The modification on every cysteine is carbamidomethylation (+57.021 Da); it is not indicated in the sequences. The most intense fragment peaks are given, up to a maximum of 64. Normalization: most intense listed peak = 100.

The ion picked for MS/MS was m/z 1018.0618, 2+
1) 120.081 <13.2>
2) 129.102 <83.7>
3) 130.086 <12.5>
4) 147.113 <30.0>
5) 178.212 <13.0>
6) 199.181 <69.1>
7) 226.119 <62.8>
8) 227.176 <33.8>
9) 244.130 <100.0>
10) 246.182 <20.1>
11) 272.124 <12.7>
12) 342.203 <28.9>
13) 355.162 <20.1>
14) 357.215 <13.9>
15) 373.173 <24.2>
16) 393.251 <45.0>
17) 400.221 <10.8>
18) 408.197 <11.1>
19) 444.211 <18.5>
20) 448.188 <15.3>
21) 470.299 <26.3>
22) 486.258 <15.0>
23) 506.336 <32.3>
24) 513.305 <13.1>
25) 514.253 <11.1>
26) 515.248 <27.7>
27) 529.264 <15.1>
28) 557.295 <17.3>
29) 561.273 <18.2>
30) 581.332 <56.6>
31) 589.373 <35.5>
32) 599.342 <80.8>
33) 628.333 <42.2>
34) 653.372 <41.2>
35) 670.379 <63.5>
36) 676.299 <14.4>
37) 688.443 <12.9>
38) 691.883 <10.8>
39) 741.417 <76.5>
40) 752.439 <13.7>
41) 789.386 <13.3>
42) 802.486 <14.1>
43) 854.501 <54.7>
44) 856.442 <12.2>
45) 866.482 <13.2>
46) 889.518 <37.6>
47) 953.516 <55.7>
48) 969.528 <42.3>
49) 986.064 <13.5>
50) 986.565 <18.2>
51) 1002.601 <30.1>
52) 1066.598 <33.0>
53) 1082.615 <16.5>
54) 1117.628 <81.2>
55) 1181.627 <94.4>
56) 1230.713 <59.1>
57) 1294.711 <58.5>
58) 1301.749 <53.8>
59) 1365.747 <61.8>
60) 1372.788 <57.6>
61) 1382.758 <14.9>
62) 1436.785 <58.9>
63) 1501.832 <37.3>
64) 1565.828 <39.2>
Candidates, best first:
1. IIDKEAAIDISNVM[+15.9949]IFVK - 99%
Mods: oxidation on M14; Monoisotopic mass: 2034.1071 Da; Error: +0.9 ppm; Matched intensity: 88%; Observed mass: 2034.109 Da; Residues whose order the peaks leave open: none
What each peak is:
y1+ +K	147.11
y2+ +V	246.18
y3+ +F	393.25
y4+ +I	506.34
y5+ +M[+15.9949]	653.37
y6+ +V	752.44
y7+ +N	866.48
y8+ +S	953.52
y9+ +I	1066.60
y10+ +D	1181.63
y11+ +I	1294.71
y12+ +A	1365.75
y13+ +A	1436.79
y14+ +E	1565.83
b2+ +II	227.18
b3+ +D	342.20
b4+ +K	470.30
b5+ +E	599.34
b6+ +A	670.38
b7+ +A	741.42
b8+ +I	854.50
b9+ +D	969.53
b10+ +I	1082.62
b13+ +SNV	1382.76
b13++	691.88
y1-H2O+	129.10
y1-NH3+	130.09
y5-CH4SO+	589.37
y6-CH4SO+	688.44
y7-CH4SO+	802.49
y8-CH4SO+	889.52
y9-CH4SO+	1002.60
y10-CH4SO+	1117.63
y11-CH4SO+	1230.71
y12-CH4SO+	1301.75
y13-CH4SO+	1372.79
y14-CH4SO+	1501.83
b5-H2O+	581.33
a2+	199.18
prec-CH4SO++	986.06
int DK	244.13
int EAA	272.12
int DKE-H2O	355.16
int IDK	357.22
int DKE	373.17
int KEAA	400.22
int M[+15.9949]IF	408.20
int DKEA	444.21
int SNVM[+15.9949]	448.19
int IDKE	486.26
immonium F	120.08
prec-CH4SO++ isotope	986.57

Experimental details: Taxon: Borreliella burgdorferi.